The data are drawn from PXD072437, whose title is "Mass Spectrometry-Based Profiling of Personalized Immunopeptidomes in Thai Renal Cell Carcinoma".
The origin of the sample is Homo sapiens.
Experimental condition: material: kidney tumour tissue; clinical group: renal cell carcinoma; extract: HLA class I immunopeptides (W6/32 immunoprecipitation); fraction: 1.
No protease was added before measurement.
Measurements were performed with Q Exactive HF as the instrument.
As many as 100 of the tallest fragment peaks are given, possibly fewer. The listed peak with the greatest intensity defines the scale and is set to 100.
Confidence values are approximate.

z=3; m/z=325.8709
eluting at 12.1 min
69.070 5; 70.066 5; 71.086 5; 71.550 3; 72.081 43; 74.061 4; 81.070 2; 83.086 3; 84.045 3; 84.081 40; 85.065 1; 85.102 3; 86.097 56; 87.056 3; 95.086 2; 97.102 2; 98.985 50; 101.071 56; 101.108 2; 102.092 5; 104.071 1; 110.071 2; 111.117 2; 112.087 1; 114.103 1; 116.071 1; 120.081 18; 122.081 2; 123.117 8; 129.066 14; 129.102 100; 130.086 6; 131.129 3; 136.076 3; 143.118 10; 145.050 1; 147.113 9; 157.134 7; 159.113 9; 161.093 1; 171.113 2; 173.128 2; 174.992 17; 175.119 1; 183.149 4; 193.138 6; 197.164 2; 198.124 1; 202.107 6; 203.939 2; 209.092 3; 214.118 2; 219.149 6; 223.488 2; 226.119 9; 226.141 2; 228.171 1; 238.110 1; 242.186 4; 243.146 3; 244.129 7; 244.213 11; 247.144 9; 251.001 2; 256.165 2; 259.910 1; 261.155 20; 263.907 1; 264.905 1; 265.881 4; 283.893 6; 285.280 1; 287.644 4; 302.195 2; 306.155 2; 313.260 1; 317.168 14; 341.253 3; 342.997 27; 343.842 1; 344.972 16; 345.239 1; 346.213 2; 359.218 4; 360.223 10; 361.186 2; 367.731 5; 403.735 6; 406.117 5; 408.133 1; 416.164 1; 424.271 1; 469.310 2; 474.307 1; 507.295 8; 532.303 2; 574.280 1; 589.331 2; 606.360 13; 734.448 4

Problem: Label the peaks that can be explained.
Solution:
y1 147.113
y1(2+) 74.061
y2 261.155
y3 360.223
y4 507.295
y5 606.360
y6 734.448
y6(2+) 367.731
y7(2+) 424.271
b2 129.066
b5 469.310
y1-H2O 129.102
y1-NH3 130.086
y2-H2O 243.146
y2-NH3 244.129
y5-NH3 589.331
y6-NH3(2+) 359.218
a2 101.071
int IKV 341.253
int VFV 346.213
int FVN 361.186
int KVFV 474.307
imm. V 72.081
imm. K-NH3 84.081
imm. L/I 86.097
imm. N 87.056
imm. K 101.108
imm. F 120.081

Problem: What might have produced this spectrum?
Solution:
1. GAIKVFVNK (very high)

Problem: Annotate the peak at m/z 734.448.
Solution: Peak at m/z 734.448, assigned y6: the last 6 residues (KVFVNK), charge 1+.

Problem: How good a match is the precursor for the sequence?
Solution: By calculation the m/z is 325.8710, which means an error of -0.4 ppm.